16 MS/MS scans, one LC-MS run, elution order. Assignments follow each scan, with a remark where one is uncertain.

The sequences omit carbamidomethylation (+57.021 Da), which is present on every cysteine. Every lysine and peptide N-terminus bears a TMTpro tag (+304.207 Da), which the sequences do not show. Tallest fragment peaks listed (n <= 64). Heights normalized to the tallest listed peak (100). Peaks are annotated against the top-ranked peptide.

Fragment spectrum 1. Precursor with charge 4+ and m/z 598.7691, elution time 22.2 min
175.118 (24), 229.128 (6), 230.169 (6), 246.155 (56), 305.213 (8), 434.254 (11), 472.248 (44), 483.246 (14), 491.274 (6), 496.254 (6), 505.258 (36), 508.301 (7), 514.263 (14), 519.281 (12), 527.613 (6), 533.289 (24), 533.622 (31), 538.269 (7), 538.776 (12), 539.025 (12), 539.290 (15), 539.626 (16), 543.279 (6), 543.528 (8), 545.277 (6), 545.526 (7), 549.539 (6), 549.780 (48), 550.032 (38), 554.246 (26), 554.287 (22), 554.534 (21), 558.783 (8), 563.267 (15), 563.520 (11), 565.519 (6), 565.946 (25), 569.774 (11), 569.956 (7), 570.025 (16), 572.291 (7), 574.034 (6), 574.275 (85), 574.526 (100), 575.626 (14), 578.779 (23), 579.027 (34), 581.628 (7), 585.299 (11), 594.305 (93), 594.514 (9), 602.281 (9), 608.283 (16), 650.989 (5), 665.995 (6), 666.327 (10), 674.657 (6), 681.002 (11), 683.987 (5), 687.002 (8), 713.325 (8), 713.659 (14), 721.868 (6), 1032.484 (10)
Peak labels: y(1) at 175.118, y(2) at 246.155, y(4) at 472.248, y(10)++ at 554.246, b(1) at 434.254, b(2) at 491.274, y(2)-NH3 at 229.128, y(10)-H3PO4++ at 505.258, b(10)-H3PO4++ at 594.305, p-H3PO4++++ at 574.275, p-NH3++++ at 594.514, intact tag at 305.213, p-H3PO4++++ 13C at 574.526
Possible peptides:
- EGQGGAGRTS[+79.9663]PGGRTS[+79.9663]PEAR	moderate
- EGQGGAGRTS[+79.9663]PGGRT[+79.9663]SPEAR	very low
The peaks do not settle the modification site.
Protein: Protein bicaudal D homolog 2 (BICD2, Q8TD16)

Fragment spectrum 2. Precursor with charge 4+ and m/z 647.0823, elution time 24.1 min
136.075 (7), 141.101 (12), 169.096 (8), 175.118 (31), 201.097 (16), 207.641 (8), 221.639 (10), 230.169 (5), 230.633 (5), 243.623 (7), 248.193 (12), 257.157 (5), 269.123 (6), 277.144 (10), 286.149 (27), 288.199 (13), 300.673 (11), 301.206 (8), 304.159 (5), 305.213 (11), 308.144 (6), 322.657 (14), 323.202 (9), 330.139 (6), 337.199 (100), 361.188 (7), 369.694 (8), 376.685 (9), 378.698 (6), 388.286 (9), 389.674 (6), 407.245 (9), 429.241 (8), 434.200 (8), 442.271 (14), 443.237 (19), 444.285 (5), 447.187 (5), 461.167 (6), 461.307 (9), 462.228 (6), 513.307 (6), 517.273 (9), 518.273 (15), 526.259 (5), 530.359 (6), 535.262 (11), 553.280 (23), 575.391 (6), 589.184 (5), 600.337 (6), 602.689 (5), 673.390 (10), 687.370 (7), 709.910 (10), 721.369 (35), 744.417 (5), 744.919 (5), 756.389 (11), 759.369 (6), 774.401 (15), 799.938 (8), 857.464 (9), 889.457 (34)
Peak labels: y(1) at 175.118, y(5) at 553.280, y(5)++ at 277.144, y(7) at 721.369, y(7)++ at 361.188, y(9) at 889.457, y(11)++ at 709.910, b(1) at 442.271, b(1)++ at 221.639, b(2) at 513.307, b(2)++ at 257.157, b(3) at 600.337, b(3)++ at 300.673, b(4) at 687.370, b(5) at 774.401, y(12)-H3PO4++ at 744.417, y(14)-H3PO4++ at 857.464, b(5)-H2O at 756.389, b(5)-H2O++ at 378.698, b(8)-H3PO4++ at 535.262, b(10)-H3PO4++ at 799.938, intact tag at 305.213, y(12)-H3PO4++ 13C at 744.919
Possible peptides:
- HASSSPES[+79.9663]PKPAPAPGSHR	high
Calculated mass: 2584.3044 Da | Matched intensity: 39% | Bonds covered: 10 of 18 | Protein: Serine/arginine repetitive matrix protein 2 (SRRM2, Q9UQ35)

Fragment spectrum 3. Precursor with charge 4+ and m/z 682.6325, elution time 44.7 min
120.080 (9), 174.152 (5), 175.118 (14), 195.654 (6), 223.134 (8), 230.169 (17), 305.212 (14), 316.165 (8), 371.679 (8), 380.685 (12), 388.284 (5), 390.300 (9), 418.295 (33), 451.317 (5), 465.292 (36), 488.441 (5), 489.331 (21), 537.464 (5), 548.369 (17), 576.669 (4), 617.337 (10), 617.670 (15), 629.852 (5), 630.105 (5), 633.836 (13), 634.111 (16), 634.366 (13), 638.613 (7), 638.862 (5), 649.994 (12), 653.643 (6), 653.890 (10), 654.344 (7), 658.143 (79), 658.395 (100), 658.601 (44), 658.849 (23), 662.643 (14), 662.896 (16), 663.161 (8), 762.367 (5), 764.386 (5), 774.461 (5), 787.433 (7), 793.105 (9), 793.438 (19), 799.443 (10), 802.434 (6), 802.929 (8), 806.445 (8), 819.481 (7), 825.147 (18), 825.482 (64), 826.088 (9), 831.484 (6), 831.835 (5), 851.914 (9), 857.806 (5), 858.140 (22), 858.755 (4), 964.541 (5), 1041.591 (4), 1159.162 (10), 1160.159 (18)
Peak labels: y(1) at 451.317, y(2) at 548.369, y(4) at 806.445, y(10)++ at 819.481, b(12)-H3PO4++ at 1041.591, p-H3PO4++++ at 658.143, intact tag at 305.212, p-H3PO4++++ 13C at 658.395
Possible peptides:
- KVSS[+79.9663]AEGAAKEEPK	low
- KVS[+79.9663]SAEGAAKEEPK	low
The peaks do not settle the modification site.

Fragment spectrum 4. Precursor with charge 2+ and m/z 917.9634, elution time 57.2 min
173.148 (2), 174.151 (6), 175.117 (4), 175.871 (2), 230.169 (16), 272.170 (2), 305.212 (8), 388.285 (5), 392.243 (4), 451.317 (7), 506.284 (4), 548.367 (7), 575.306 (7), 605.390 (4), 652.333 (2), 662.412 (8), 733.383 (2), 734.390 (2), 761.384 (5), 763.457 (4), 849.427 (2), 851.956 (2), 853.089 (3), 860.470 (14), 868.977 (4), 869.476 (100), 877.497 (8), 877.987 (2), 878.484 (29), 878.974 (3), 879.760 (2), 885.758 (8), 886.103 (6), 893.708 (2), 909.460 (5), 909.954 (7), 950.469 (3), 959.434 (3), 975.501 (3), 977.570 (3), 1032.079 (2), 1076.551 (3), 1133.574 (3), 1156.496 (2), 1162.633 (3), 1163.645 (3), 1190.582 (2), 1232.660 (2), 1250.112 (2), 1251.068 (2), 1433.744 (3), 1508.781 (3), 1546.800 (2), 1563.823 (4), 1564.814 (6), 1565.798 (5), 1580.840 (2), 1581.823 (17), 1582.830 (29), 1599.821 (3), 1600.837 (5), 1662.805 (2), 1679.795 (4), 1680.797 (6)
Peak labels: y(1) at 451.317, y(2) at 548.367, y(3) at 605.390, y(4) at 662.412, y(5) at 763.457, y(6) at 877.497, y(8) at 1162.633, b(1) at 392.243, b(2) at 506.284, y(6)-NH3 at 860.470, b(3)-H3PO4 at 575.306, b(4)-H3PO4 at 761.384, b(7)-NH3 at 1156.496, p-H3PO4++ at 868.977, intact tag at 305.212, y(8) 13C at 1163.645
Possible peptides:
- SNS[+79.9663]WVNTGGPK	very high
Calculated mass: 1833.9272 Da | Matched intensity: 22% | Bonds covered: 9 of 10

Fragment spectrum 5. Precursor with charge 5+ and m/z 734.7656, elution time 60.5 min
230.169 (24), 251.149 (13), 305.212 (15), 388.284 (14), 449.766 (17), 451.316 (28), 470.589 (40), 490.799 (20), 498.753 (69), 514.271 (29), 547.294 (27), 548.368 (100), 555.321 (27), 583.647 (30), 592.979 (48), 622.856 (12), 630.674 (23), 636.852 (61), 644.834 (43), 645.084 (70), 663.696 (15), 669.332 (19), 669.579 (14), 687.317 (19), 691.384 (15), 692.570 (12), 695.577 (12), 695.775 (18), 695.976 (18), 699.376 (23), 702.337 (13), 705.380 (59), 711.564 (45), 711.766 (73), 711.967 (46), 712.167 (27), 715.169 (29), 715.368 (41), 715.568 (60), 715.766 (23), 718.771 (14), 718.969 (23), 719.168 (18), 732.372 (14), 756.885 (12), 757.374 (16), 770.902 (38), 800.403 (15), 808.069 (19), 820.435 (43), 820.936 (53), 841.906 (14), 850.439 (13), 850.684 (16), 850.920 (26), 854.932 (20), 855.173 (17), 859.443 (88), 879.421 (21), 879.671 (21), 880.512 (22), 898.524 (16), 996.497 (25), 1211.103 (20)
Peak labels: y(1) at 451.316, y(2) at 548.368, y(3) at 715.368, y(6) at 996.497, y(6)++ at 498.753, b(3)++ at 490.799, b(4)++ at 555.321, b(5)++ at 636.852, b(6)++ at 705.380, b(6)+++ at 470.589, b(7)++ at 770.902, b(7)+++ at 514.271, b(8)++ at 820.435, b(8)+++ at 547.294, b(9)+++ at 592.979, b(10)+++ at 630.674, b(11)+++ at 663.696, y(6)-H3PO4 at 898.524, y(6)-H3PO4++ at 449.766, y(12)-H3PO4++ at 841.906, p-H3PO4^5 at 715.169, int HL at 251.149, intact tag at 305.212, b(8)++ 13C at 820.936
Possible peptides:
- KQDEYHMVHLVCTSRT[+79.9663]PPSS[+79.9663]PK	moderate
- KQDEYHMVHLVCTS[+79.9663]RTPPSS[+79.9663]PK	very low
- KQDEYHMVHLVCTSRT[+79.9663]PPS[+79.9663]SPK	very low
- KQDEYHMVHLVCT[+79.9663]SRTPPSS[+79.9663]PK	very low
The peaks do not settle the modification site.

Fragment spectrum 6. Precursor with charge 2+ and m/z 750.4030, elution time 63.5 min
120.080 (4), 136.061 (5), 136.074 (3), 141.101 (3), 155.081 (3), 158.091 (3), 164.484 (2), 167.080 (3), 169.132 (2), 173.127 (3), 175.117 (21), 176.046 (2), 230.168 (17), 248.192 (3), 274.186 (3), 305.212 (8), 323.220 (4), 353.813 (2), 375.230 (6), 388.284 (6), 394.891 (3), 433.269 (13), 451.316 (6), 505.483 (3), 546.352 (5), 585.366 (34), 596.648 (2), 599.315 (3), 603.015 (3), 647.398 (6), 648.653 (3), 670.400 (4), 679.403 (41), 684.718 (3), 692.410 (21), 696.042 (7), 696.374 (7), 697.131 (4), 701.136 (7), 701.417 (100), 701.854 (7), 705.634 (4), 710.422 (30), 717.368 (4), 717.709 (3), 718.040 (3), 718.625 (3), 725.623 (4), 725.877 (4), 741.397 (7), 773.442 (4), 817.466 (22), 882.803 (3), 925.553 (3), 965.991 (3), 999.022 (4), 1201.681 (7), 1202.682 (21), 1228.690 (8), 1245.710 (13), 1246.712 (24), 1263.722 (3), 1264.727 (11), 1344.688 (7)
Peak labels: y(1) at 175.117, y(2) at 274.186, y(3) at 375.230, y(5) at 585.366, b(1) at 433.269, b(2) at 546.352, b(3) at 647.398, y(1)-NH3 at 158.091, b(5)-H3PO4 at 817.466, p-H3PO4++ at 701.417, p-H2O++ at 741.397, intact tag at 305.212
Possible peptides:
- QITTS[+79.9663]PITVR	high
- QITT[+79.9663]SPITVR	very low
The peaks do not settle the modification site.
Calculated mass: 1498.8081 Da | Matched intensity: 39% | Bonds covered: 7 of 9

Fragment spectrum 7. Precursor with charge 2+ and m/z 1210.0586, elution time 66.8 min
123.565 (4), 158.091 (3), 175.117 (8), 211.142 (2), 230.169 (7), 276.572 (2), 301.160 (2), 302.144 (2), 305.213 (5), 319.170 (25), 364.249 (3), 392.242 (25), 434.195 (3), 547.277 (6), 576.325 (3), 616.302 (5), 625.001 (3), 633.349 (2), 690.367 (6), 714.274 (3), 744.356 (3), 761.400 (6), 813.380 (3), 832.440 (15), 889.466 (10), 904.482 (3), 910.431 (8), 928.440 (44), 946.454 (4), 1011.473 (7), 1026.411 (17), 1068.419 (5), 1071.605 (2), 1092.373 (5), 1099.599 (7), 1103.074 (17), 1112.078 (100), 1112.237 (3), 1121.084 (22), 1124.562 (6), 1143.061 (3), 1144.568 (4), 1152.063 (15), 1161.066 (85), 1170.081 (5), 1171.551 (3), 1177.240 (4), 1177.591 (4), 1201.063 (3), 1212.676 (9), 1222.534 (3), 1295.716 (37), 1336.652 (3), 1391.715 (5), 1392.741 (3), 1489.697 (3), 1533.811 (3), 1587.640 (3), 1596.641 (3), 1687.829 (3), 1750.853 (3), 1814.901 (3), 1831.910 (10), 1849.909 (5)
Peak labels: y(1) at 175.117, y(3) at 319.170, y(4) at 434.195, y(5) at 547.277, y(6) at 714.274, y(9) at 1026.411, b(1) at 392.242, b(3) at 576.325, b(4) at 633.349, b(5) at 690.367, b(6) at 761.400, b(7) at 832.440, b(8) at 889.466, b(10) at 1099.599, b(11) at 1212.676, y(1)-NH3 at 158.091, y(3)-H2O at 301.160, y(3)-NH3 at 302.144, y(6)-H3PO4 at 616.302, y(7)-H3PO4 at 744.356, y(9)-H3PO4 at 928.440, y(11)-H3PO4 at 1222.534, y(14)-H3PO4 at 1489.697, b(12)-H3PO4 at 1295.716, b(15)-H2O at 1687.829, a(1) at 364.249, a(10) at 1071.605, p-H3PO4++ at 1161.066, int PL at 211.142, intact tag at 305.213
Possible peptides:
- SPSGGAAGPLLT[+79.9663]PSQS[+79.9663]LDGSR	very high
Calculated mass: 2418.1154 Da | Matched intensity: 56% | Bonds covered: 15 of 20

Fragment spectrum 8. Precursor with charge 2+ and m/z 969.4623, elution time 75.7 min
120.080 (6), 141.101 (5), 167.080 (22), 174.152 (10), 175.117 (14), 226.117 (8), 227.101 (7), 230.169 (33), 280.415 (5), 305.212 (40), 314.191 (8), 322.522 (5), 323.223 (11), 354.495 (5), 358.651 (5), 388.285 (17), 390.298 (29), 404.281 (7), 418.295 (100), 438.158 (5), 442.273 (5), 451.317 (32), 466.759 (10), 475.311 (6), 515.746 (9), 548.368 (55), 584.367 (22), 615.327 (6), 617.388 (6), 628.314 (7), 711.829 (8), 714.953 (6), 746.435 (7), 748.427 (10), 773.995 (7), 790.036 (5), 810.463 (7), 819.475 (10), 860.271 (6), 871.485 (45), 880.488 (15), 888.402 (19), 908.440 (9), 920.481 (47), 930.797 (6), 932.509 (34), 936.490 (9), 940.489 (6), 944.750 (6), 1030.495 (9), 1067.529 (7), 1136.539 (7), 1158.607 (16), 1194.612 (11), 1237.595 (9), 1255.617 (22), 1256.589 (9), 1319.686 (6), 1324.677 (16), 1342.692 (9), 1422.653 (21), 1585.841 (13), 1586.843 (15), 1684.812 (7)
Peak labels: y(1) at 451.317, y(2) at 548.368, y(6) at 1030.495, y(6)++ at 515.746, y(8) at 1256.589, b(1) at 418.295, b(5) at 908.440, y(3)-H3PO4 at 617.388, y(4)-H3PO4 at 748.427, y(6)-H3PO4 at 932.509, y(6)-H3PO4++ at 466.759, y(8)-H3PO4 at 1158.607, y(10)-H3PO4 at 1422.653, y(10)-H3PO4++ at 711.829, b(3)-H3PO4 at 584.367, b(5)-H3PO4 at 810.463, a(1) at 390.298, p-H3PO4++ at 920.481, int PE at 227.101, intact tag at 305.212
Possible peptides:
- LPS[+79.9663]PEPSMS[+79.9663]PK	very high
Calculated mass: 1936.9268 Da | Matched intensity: 51% | Bonds covered: 5 of 10 | Protein: Centriolar coiled-coil protein of 110 kDa (CCP110, O43303)

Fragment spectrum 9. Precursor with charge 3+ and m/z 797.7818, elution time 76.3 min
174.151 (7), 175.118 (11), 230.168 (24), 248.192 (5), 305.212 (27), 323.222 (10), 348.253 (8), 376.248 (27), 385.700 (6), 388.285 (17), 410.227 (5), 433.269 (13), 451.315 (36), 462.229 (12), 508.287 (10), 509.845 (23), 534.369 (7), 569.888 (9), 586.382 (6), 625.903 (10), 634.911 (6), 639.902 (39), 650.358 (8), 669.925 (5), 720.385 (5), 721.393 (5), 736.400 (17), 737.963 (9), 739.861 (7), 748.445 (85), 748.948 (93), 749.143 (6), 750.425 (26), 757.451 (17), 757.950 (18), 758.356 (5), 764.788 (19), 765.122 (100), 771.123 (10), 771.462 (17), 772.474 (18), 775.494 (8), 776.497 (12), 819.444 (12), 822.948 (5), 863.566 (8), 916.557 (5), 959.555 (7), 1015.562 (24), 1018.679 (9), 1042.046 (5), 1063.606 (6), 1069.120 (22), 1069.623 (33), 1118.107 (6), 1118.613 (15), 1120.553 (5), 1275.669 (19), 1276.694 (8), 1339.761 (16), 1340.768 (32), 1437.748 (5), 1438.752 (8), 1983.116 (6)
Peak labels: y(1) at 451.315, y(4) at 750.425, b(1) at 376.248, b(3) at 586.382, b(4) at 1018.679, b(4)++ at 509.845, b(6)++ at 639.902, b(8)++ at 737.963, y(5)-H3PO4 at 819.444, y(5)-H3PO4++ at 410.227, y(7)-H3PO4 at 1015.562, y(7)-H3PO4++ at 508.287, y(9)-H3PO4 at 1275.669, y(12)-H3PO4++ at 959.555, b(9)-H3PO4++ at 772.474, a(1) at 348.253, p-H3PO4+++ at 765.122, intact tag at 305.212
Possible peptides:
- APLKPYPVS[+79.9663]PSDK	very high
Calculated mass: 2390.3432 Da | Matched intensity: 38% | Bonds covered: 7 of 12 | Protein: Isoleucine--tRNA ligase, cytoplasmic (IARS1, P41252)

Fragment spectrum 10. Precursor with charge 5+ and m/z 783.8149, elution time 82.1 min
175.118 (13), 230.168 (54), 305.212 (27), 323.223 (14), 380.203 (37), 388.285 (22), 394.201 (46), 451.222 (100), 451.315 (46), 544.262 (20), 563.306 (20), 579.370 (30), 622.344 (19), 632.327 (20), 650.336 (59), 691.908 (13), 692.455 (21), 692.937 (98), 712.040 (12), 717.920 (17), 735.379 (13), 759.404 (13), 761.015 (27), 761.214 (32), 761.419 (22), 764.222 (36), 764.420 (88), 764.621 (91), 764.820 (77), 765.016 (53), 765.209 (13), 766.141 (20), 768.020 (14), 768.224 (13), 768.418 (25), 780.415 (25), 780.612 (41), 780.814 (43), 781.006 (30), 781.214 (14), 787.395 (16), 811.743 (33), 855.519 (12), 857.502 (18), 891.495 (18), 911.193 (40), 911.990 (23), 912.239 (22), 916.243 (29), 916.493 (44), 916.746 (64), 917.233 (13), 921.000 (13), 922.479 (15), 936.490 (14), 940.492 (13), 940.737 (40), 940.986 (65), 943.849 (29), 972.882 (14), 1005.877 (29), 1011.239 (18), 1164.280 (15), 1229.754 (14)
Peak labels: y(1) at 451.315, y(2) at 579.370, y(3) at 692.455, y(4) at 855.519, y(6)++ at 692.937, b(4) at 563.306, b(5) at 650.336, b(6) at 787.395, b(6)++ at 394.201, b(7)++ at 451.222, b(8)++ at 544.262, b(15)+++ at 712.040, b(5)-H2O at 632.327, a(5) at 622.344, a(6) at 759.404, p-H3PO4^5 at 764.222, p-NH3^5 at 780.415, intact tag at 305.212, p-H3PO4^5 13C at 764.420, p-H3PO4^5 13C2 at 764.621, p-H3PO4^5 13C3 at 764.820, p-NH3^5 13C at 780.612, p-NH3^5 13C2 at 780.814
Possible peptides:
- GGSGSHNWGTVKDELTES[+79.9663]PKYIQK	moderate
- GGSGSHNWGT[+79.9663]VKDELTESPKYIQK	very low
- GGSGSHNWGTVKDELT[+79.9663]ESPKYIQK	very low
The peaks do not settle the modification site.

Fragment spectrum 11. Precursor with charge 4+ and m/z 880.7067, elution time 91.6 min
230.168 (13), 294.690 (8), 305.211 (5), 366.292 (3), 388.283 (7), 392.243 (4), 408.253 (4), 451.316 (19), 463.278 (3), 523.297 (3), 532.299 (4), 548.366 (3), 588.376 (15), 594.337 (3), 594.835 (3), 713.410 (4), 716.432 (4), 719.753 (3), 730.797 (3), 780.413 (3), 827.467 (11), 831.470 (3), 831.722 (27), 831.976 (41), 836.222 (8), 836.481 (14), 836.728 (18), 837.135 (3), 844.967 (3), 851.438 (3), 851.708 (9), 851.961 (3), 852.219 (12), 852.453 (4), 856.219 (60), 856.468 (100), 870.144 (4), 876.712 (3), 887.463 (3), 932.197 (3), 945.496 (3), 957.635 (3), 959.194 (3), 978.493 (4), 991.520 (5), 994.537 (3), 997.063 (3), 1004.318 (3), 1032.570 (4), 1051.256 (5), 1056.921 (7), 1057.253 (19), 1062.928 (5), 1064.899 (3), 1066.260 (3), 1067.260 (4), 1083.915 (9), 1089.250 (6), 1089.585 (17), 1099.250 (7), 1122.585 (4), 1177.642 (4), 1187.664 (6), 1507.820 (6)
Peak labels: y(1) at 451.316, y(2) at 588.376, y(2)++ at 294.690, y(3) at 716.432, y(4)++ at 408.253, y(6)++ at 523.297, y(8) at 1187.664, y(8)++ at 594.337, b(1) at 392.243, b(2) at 463.278, b(3)-H3PO4 at 532.299, p-H3PO4++++ at 856.219, intact tag at 305.211, y(8)++ 13C at 594.835, p-H3PO4++++ 13C at 856.468
Possible peptides:
- SAS[+79.9663]AKS[+79.9663]IDSKVADAATEVQHK	low
- SAS[+79.9663]AKSIDS[+79.9663]KVADAATEVQHK	low
- SASAKS[+79.9663]IDS[+79.9663]KVADAATEVQHK	very low
The peaks do not settle the modification site.
Protein: Centrosomal protein of 170 kDa (CEP170, Q5SW79)

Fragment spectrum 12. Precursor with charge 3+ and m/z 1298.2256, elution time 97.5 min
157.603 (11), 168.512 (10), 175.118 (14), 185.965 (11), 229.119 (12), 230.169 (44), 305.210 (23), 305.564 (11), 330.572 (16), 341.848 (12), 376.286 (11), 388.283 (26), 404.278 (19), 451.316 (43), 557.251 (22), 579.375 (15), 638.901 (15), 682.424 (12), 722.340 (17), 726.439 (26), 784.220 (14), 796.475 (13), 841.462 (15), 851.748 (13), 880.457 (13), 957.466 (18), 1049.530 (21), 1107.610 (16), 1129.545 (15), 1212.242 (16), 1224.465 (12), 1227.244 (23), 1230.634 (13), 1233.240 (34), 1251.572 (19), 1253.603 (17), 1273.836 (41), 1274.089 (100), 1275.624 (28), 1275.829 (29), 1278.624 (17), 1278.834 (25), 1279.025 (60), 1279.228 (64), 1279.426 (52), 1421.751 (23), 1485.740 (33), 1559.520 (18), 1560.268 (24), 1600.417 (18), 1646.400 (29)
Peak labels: y(1) at 451.316, y(2) at 579.375, y(3) at 726.439, y(4) at 841.462, y(7) at 1230.634, y(10) at 1485.740, b(1) at 404.278, b(7) at 1049.530, b(10)++ at 722.340, y(10)-CH4SO at 1421.751, a(1) at 376.286, intact tag at 305.210
Possible peptides:
- VLSGNCNHQEGTS[+79.9663]S[+79.9663]DDELPSAEM[+15.9949]IDFQK	low
- VLSGNCNHQEGT[+79.9663]SS[+79.9663]DDELPSAEM[+15.9949]IDFQK	very low
- VLSGNCNHQEGT[+79.9663]S[+79.9663]SDDELPSAEM[+15.9949]IDFQK	very low
The peaks do not settle the modification site.
Protein: Intron Large complex component GCFC2 (GCFC2, P16383)

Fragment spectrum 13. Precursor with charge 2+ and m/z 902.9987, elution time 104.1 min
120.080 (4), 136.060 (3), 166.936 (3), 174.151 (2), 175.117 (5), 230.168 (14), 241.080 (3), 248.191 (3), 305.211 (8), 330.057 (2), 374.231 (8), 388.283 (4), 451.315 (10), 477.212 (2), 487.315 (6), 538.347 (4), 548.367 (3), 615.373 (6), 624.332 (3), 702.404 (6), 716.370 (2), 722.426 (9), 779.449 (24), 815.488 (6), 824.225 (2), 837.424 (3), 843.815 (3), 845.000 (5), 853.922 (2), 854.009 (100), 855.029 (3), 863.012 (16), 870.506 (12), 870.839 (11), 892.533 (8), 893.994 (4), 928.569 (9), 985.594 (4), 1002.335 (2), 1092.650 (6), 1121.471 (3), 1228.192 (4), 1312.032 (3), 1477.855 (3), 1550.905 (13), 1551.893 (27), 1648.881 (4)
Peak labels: y(1) at 451.315, y(2) at 538.347, y(4) at 722.426, y(5) at 779.449, y(6) at 892.533, y(8) at 1092.650, b(2)-H3PO4 at 487.315, b(3)-H3PO4 at 615.373, b(4)-H3PO4 at 702.404, b(5)-H3PO4 at 815.488, b(6)-H3PO4 at 928.569, b(7)-H3PO4 at 985.594, p-H3PO4++ at 854.009, p-H2O++ at 893.994, intact tag at 305.211
Possible peptides:
- S[+79.9663]LQSLLGPSSK	very high
Calculated mass: 1803.9993 Da | Matched intensity: 54% | Bonds covered: 6 of 10

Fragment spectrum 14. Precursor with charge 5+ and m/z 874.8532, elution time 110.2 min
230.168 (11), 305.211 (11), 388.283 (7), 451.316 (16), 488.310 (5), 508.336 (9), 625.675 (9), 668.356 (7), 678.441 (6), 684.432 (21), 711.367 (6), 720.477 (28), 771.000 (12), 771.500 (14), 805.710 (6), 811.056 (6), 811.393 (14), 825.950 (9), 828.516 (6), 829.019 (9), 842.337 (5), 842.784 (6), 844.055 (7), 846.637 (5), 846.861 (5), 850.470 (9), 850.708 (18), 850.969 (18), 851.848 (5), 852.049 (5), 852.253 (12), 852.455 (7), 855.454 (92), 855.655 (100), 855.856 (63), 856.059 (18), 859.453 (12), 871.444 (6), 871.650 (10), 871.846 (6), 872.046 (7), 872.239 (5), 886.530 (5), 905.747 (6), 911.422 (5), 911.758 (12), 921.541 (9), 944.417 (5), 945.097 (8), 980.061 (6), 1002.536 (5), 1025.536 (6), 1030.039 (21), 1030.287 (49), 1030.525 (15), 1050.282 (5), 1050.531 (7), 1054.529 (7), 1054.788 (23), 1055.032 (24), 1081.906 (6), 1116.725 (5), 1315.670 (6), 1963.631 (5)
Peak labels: y(4) at 488.310, y(6) at 684.432, y(7) at 1116.725, y(10)++ at 720.477, y(11)++ at 771.000, y(12)++ at 828.516, y(14)++ at 921.541, b(6)++ at 855.454, b(15)+++ at 905.747, p-NH3^5 at 871.444, intact tag at 305.211, y(11)++ 13C at 771.500, y(12)++ 13C at 829.019, p-NH3^5 13C at 871.650, p-NH3^5 13C2 at 871.846, p-NH3^5 13C3 at 872.046
Possible peptides:
- KS[+79.9663]KDEEEDEESDDADDTPILKPVSLLR	moderate
- KSKDEEEDEES[+79.9663]DDADDTPILKPVSLLR	very low
The peaks do not settle the modification site.
Protein: Histone acetyltransferase KAT6A (KAT6A, Q92794)

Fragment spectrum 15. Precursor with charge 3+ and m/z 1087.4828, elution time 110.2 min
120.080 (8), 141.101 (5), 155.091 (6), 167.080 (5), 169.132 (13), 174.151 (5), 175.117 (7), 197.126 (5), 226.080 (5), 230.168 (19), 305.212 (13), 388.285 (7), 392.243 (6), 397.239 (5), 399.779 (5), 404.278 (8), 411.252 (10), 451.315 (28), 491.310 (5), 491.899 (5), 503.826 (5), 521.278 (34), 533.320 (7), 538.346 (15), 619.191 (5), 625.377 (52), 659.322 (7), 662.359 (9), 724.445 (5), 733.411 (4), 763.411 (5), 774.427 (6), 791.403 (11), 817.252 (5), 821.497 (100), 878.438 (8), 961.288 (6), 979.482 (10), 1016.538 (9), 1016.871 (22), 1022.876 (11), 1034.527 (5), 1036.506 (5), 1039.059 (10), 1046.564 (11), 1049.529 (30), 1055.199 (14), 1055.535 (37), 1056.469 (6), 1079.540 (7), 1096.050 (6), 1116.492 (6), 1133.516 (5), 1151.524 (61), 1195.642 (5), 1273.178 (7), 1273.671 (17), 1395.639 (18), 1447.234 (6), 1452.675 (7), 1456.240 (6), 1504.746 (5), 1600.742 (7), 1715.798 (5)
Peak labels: none made
Possible peptides: no reliable match

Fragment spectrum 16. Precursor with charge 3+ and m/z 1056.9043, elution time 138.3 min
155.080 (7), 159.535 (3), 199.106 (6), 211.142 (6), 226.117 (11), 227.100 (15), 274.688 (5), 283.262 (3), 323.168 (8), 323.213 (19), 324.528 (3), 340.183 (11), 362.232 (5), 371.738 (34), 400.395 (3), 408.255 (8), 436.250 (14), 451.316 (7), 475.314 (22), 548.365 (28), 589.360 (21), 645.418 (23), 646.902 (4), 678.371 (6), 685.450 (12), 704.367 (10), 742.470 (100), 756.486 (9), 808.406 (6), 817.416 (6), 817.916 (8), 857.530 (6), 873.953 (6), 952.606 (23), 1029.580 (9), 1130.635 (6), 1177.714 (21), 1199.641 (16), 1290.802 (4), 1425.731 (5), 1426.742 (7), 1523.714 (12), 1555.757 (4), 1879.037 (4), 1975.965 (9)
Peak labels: y(1) at 451.316, y(2) at 548.365, y(2)++ at 274.688, y(3) at 645.418, y(3)++ at 323.213, y(4) at 742.470, y(4)++ at 371.738, y(6) at 952.606, y(9) at 1177.714, y(9)++ at 589.360, y(10) at 1290.802, b(1) at 362.232, b(2) at 475.314, b(4) at 685.450, b(5) at 756.486, b(6) at 857.530, b(8) at 1029.580, b(9) at 1130.635, b(10)-H3PO4 at 1199.641, int PG at 155.080, int EP-CO at 199.106, int IP at 211.142, int PGA at 226.117, int EP at 227.100, int PGAP at 323.168, int LEP at 340.183, int PGAPL at 436.250
Possible peptides:
- GIPLATGDTS[+79.9663]LEPELLPGAPLPPPK	high
Calculated mass: 3167.7380 Da | Matched intensity: 81% | Bonds covered: 14 of 24 | Protein: Eukaryotic translation initiation factor 3 subunit G (EIF3G, Q3ZC12)

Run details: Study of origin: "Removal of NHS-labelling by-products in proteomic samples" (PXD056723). The study covers Homo sapiens and Bos taurus. Sample conditions: strain: Expi293; material: cell line tryptic peptides; treatment: pooled quench conditions; extract: phosphopeptide enriched (Zr IMAC); pooled channels: Tris, hydroxylamine, methylamine quench. The proteins had been digested by trypsin. MS/MS on Orbitrap Ascend, fragmentation by HCD.